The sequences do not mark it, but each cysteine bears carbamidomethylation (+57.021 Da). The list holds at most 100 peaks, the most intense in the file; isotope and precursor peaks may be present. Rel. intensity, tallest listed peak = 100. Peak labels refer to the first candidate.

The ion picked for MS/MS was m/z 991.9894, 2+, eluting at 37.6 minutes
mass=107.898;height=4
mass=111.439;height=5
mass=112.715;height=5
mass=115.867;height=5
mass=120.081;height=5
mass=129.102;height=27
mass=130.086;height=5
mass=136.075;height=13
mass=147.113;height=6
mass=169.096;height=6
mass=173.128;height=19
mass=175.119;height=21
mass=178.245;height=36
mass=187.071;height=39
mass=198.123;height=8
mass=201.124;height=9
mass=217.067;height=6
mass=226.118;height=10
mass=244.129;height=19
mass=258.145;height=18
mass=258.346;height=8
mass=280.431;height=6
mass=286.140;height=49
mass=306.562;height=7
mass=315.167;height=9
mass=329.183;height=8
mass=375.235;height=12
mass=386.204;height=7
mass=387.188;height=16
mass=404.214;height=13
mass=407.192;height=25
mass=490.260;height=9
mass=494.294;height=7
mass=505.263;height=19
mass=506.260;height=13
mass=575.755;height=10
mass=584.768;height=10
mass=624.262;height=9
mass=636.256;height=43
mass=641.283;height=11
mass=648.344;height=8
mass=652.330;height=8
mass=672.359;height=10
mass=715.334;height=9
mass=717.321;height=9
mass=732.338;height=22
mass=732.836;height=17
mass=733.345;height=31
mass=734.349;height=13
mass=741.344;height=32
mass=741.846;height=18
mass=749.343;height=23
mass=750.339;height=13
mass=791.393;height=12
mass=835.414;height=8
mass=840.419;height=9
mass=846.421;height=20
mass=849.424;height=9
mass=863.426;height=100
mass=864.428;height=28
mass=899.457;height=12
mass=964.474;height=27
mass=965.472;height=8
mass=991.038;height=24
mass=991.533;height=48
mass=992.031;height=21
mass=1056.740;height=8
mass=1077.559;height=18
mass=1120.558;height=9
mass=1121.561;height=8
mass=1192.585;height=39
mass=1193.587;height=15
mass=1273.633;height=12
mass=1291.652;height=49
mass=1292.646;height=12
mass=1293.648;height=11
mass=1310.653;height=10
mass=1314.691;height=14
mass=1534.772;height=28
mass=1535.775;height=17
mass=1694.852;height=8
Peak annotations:
ion	m/z
y1 +K	147.113
y3 +QE	404.214
y4 +T	505.263
y5 +F	652.330
y7 +PN	863.426
y8 +T	964.474
y9 +L	1077.559
y10 +D	1192.585
y11 +V	1291.652
y13 +N(deam)K	1534.772
y14++ +Y	849.424
b2 +GE	187.071
b3 +V	286.140
b7	791.393
b10 +DLT	1120.558
y1-H2O	129.102
y1-NH3	130.086
y3-H2O	386.204
y3-NH3	387.188
y6-NH3	749.343
y11-H2O	1273.633
y14-H2O++	840.419
a3	258.145
internal N(deam)K	244.129
internal YN(deam)K	407.192
internal VYN(deam)K	506.260
internal PNFTQE	717.321
imm. F	120.081
imm. Y	136.075
y7 isotope	864.428
y8 isotope	965.472
b10 isotope	1121.561
y10 isotope	1193.587
y11 isotope	1292.646
y11 2nd isotope	1293.648
y13 isotope	1535.775
Sequence: GEVYN(deam)KVDLTPNFTQEK
ID confidence: 0.85
Calculated mass: 1981.9633 Da; Error: +0.5 ppm; Explained intensity: 54%; Bonds covered: 12 of 16; Observed mass: 1981.964 Da

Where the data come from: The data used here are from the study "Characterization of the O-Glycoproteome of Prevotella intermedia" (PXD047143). The origin of the sample is Prevotella intermedia ATCC 25611 = DSM 20706. The digesting enzyme was trypsin. MS/MS acquired on Orbitrap Fusion Lumos.